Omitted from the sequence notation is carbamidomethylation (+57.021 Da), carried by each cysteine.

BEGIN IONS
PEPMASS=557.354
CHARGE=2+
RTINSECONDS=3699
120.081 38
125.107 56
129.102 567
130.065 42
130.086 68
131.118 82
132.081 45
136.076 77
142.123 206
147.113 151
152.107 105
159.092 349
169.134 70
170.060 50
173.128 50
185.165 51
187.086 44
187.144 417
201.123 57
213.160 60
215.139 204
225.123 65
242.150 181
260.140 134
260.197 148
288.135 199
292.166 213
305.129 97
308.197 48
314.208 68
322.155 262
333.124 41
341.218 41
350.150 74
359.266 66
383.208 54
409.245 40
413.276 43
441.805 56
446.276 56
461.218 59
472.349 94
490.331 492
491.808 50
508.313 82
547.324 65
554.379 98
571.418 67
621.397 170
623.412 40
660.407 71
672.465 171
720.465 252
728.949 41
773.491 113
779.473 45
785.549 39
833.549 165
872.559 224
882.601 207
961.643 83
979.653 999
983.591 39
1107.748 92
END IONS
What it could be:
1. IQVILTWLK (confidence 0.99)
PTMs: none; Theoretical neutral mass: 1112.6958 Da; From protein: Protein asteroid (ast, Q9VPW1); Residues the ladder does not order: I1-Q2
Fragment matches: y1-H2O 129.102 | y1-NH3 130.086 | y1 147.113 | immonium W 159.092 | b2-NH3 225.123 | b2 242.150 | y2 260.197 | b3 341.218 | y3 446.276 | y8-H2O 2+ 491.808 | y4 547.324 | y5 660.407 | y6 773.491 | y7 872.559 | y8-NH3 983.591
Likely co-fragmented peptide: LTWYKPPLTVLVIK [z=3] - b2 215.139 | y3 359.266 | y4 472.349 | y5 571.418 | y6 672.465 | y7 785.549 | y8 882.601 | y9 979.653 | y10 1107.748

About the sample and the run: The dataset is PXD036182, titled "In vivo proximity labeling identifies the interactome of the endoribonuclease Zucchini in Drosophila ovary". Sample organism: Drosophila melanogaster. Recorded for this sample: material: ovary; genotype: transgenic Zucchini-TurboID; treatment: bait: Zucchini-TurboID; extract: streptavidin-enriched biotinylated peptides. Digestion of the proteins employed trypsin. Peptides were fragmented with HCD and the spectra were recorded on Orbitrap Eclipse.